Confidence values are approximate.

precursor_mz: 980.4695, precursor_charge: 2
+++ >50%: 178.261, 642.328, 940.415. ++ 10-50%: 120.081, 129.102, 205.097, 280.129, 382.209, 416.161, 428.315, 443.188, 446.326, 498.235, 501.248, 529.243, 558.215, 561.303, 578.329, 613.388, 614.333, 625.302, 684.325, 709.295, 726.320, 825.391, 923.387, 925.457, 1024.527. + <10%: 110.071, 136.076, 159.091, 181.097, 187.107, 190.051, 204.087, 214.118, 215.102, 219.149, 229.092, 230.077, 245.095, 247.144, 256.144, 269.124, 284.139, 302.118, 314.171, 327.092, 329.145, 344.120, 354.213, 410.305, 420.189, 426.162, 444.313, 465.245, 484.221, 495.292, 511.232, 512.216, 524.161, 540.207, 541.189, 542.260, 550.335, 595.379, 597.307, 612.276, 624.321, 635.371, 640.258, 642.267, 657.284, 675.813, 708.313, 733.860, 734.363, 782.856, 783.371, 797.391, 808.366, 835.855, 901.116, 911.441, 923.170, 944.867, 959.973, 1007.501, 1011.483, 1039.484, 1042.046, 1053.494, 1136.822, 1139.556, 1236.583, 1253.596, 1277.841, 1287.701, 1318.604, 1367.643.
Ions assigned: y3 at 280.129; y12 at 1318.604; b2 at 245.095; b3 at 302.118; b4 at 416.161; b5 at 529.243; b6 at 642.328; b8 at 925.457; b9 at 1024.527; b10 at 1139.556; b11 at 1253.596; b12 at 1367.643; b2-CH4SO at 181.097; b5-CH4SO at 465.245; b5-H2O at 511.232; b5-NH3 at 512.216; b6-CH4SO at 578.329; b6-H2O at 624.321; b6-NH3 at 625.302; b9-NH3 at 1007.501; a5 at 501.248; a6 at 614.333; internal-PGN at 269.124; internal-VDV at 314.171; internal-VDN at 329.145; internal-DNN at 344.120; internal-PGNI at 382.209; internal-VDNN at 443.188; internal-PGNII at 495.292; internal-PWVD at 498.235; internal-PWVDN at 612.276; internal-PWVDNN at 726.320; imm(F) at 120.081; imm(W) at 159.091
Leading candidate: M[Oxidation]PGNIIPWVDNNVDVFGG
Chance of being right: 95%
Modified residues: oxidation on M1
From protein: Neuronal pentraxin-2 (NPTX2, P47972)
Species: Homo sapiens
Precursor neutral mass: 1958.924 Da

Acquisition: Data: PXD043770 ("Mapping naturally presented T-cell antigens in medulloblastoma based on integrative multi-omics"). Sample organism: Homo sapiens. Recorded for this sample: material: brain tumor tissue; clinical group: medulloblastoma; extract: HLA class II immunoprecipitation (Tü39 and L243). A protease was not used on the sample before the peptides were measured. Data were collected with HCD fragmentation on Orbitrap Fusion Lumos.